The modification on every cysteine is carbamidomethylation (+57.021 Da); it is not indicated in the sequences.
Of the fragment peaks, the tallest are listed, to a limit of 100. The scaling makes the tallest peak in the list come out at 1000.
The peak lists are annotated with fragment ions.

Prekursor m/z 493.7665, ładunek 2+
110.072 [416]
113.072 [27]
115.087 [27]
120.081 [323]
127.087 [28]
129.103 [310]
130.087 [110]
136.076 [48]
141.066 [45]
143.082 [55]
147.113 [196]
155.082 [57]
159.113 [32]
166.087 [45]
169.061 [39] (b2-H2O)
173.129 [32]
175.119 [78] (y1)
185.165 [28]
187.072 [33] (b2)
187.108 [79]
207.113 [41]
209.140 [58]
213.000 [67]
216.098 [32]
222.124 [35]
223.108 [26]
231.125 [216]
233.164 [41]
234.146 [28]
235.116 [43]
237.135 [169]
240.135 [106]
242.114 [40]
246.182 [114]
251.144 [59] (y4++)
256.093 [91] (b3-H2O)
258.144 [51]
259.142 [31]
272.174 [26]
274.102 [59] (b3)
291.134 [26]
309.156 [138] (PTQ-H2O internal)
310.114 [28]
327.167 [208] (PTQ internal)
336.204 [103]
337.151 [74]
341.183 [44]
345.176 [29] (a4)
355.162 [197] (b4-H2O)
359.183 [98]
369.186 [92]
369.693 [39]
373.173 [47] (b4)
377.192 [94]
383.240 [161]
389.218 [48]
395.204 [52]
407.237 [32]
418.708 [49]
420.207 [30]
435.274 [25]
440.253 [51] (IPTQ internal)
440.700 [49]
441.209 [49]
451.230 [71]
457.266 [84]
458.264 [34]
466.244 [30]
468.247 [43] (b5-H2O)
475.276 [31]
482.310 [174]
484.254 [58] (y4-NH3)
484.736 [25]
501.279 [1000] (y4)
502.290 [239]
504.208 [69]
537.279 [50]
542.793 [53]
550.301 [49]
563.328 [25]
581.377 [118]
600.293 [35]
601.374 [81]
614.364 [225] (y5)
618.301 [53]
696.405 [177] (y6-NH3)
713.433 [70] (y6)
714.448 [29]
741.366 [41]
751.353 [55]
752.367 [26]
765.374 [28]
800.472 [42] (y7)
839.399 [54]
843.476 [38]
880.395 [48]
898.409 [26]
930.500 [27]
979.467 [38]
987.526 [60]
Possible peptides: {"EGSVIPTQR": "99%"}
Modified residues: none | Formula: C41H71N13O15 | Theoretical neutral mass: 985.5193 Da | Error: -0.8 ppm | Protein match: Lysosomal alpha-glucosidase isoform X1 (gaa2, A0A8M3AXU8) | Position in protein: 835-843 | Observed mass: 985.518 Da | Stretches of unproven order: E1-G2, P6-Q8

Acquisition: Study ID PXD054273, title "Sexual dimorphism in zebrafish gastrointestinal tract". The sample under study is from Danio rerio. Experimental condition: material: gastrointestinal tract. Cleaved with trypsin. Instrument: Q Exactive HF (fragmentation by HCD).